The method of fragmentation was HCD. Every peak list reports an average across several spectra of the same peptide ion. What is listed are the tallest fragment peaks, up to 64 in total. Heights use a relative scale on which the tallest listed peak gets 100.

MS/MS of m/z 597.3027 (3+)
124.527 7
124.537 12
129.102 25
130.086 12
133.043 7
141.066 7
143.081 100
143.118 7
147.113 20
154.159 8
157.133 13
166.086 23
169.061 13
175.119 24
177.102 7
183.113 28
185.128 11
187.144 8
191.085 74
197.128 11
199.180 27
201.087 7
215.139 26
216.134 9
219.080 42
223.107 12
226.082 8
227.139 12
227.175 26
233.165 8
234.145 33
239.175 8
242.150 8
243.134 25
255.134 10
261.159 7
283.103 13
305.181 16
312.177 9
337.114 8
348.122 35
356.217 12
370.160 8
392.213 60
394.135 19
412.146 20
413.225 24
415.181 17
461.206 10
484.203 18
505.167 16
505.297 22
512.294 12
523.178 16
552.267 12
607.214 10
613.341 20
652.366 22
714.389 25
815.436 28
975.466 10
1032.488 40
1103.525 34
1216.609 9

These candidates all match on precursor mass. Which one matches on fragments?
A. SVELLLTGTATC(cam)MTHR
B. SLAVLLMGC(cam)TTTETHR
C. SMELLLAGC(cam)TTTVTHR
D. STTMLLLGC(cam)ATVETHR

Candidate C.

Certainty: 99%
Matched peaks: y1 = 175.119; y2 = 312.177; y3 = 413.225; y4 = 512.294; y5 = 613.341; y6 = 714.389; y9 = 1032.488; y10 = 1103.525; y10 2+ = 552.267; y11 = 1216.609; b2 = 219.080; b3 = 348.122; b4 = 461.206; b8 = 815.436; b9 = 975.466; a2 = 191.085; internal LAG = 242.150; internal ELL = 356.217; C(cam) immonium = 133.043